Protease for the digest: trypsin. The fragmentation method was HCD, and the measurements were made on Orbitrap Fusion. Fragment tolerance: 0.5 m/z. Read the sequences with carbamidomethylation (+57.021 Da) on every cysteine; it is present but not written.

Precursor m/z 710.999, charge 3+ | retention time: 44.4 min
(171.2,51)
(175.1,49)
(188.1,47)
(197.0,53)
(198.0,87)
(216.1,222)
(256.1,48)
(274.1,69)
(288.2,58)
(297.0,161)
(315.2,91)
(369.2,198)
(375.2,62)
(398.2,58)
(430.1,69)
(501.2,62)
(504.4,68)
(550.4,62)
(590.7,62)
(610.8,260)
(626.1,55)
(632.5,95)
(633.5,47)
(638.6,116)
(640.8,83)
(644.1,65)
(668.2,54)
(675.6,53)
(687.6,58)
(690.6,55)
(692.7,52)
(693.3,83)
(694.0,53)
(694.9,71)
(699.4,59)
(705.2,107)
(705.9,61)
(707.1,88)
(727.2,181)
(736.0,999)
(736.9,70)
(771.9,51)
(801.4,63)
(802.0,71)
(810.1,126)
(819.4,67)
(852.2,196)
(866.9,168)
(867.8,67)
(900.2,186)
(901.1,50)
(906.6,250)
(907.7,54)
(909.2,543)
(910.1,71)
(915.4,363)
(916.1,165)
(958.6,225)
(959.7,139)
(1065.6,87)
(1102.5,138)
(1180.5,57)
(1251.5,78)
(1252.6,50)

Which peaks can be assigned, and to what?
175.1 y1 | 188.1 a2 | 198.0 b2-H2O | 216.1 b2 | 315.2 b3 | 369.2 y3 | 638.6 y11^2 | 687.6 y12^2 | 705.2 p-H2O^3 | 736.0 y13^2 | 801.4 y14^2 | 852.2 y15^2 | 909.2 y16^2 | 958.6 y17^2

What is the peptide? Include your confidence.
{"NTVNTMPPATMDAFRDHGR": 0.99}

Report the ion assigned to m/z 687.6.
The signal at m/z 687.6 corresponds to y12^2, namely the last 12 residues (PATMDAFRDHGR), charge 2+.

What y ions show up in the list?
y1, y3, y11, y12, y13, y14, y15, y16 and y17.